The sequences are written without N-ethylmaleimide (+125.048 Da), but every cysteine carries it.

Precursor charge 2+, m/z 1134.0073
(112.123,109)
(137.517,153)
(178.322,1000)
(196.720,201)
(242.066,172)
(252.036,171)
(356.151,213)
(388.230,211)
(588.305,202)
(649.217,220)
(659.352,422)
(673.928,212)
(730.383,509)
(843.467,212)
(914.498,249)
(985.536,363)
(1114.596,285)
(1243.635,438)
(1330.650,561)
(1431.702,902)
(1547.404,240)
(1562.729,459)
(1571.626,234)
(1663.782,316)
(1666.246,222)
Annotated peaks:
388.230,y4
588.305,y6 +AE
659.352,y7 +A
730.383,y8 +A
843.467,y9 +L
914.498,y10 +A
985.536,y11 +A
1114.596,y12 +E
1243.635,y13 +E
1330.650,y14 +S
1431.702,y15 +T
1562.729,y16 +M
1663.782,y17 +T
Best candidate: TNEDGSTMTSEEAALAAAEAAAR (0.99)
PTMs: none | Formula: C89H147N27O40S | Theoretical neutral mass: 2266.0019 Da | Matched intensity: 62% | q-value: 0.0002 | Residues the ladder does not order: T1-S6, A18-E19, A20-R23

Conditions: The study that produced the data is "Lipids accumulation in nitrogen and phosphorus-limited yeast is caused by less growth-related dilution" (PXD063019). Species in the dataset: Yarrowia lipolytica and Rhodotorula toruloides. Sample details: strain: IFO0880; material: cells; method: label-free data-dependent acquisition, Orbitrap Fusion Lumos. The digest was prepared with trypsin. The technique used to fragment the peptides was HCD.